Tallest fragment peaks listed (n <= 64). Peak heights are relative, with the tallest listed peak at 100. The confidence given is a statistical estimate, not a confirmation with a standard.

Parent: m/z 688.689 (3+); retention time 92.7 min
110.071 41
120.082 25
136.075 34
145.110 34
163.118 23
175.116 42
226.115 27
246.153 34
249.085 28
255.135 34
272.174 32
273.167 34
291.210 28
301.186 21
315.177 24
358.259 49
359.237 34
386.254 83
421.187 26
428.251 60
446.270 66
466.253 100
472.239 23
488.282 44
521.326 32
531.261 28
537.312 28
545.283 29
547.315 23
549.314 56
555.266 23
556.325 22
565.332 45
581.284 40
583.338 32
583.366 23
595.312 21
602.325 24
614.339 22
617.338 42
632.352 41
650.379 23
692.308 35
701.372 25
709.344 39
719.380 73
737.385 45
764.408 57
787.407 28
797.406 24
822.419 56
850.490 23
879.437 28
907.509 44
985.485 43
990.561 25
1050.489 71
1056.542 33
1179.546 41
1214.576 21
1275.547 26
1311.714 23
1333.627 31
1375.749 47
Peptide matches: {"(+144.10)-AGIYTSLGTAYLQDGHPR": "confident"}
Formula: C89[13C]3H142N25[15N]O28
Intensity explained: 43%
Backbone bonds with an ion: 14 of 17
Organism: Acidithiobacillus ferrooxidans
Residues whose order the peaks leave open: A1-G2, T5-S6, G15-H16
Ions assigned:
110.071 41 imm. H
120.082 25 none
136.075 34 imm. Y
145.110 34 intact tag
163.118 23 none
175.116 42 y1+
226.115 27 none
246.153 34 none
249.085 28 none
255.135 34 none
272.174 32 y2+
273.167 34 b2+
291.210 28 none
301.186 21 none
315.177 24 none
358.259 49 a3+
359.237 34 none
386.254 83 b3+
421.187 26 none
428.251 60 none
446.270 66 none
466.253 100 y4+
472.239 23 none
488.282 44 none
521.326 32 none
531.261 28 none
537.312 28 none
545.283 29 none
547.315 23 none
549.314 56 b4+
555.266 23 none
556.325 22 none
565.332 45 none
581.284 40 y5+
583.338 32 none
583.366 23 none
595.312 21 none
602.325 24 none
614.339 22 none
617.338 42 none
632.352 41 b5-H2O+
650.379 23 none
692.308 35 y6-NH3+
701.372 25 none
709.344 39 y6+
719.380 73 b6-H2O+
737.385 45 b6+
764.408 57 none
787.407 28 none
797.406 24 none
822.419 56 y7+
850.490 23 b7+
879.437 28 none
907.509 44 b8+
985.485 43 y8+
990.561 25 none
1050.489 71 none
1056.542 33 y9+
1179.546 41 none
1214.576 21 y11+
1275.547 26 none
1311.714 23 none
1333.627 31 none
1375.749 47 none

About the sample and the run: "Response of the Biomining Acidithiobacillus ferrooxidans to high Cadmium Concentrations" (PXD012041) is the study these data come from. This sample is of Acidithiobacillus ferrooxidans ATCC 53993 origin. Conditions of this sample: strain: ATCC 53993; material: cells; itraq mix: control (114), adapted to 100 mM CdSO4 (115), 60 min shock in 75 mM CdSO4 (116). The enzyme used for digestion was trypsin. Instrument of acquisition: TripleTOF 5600.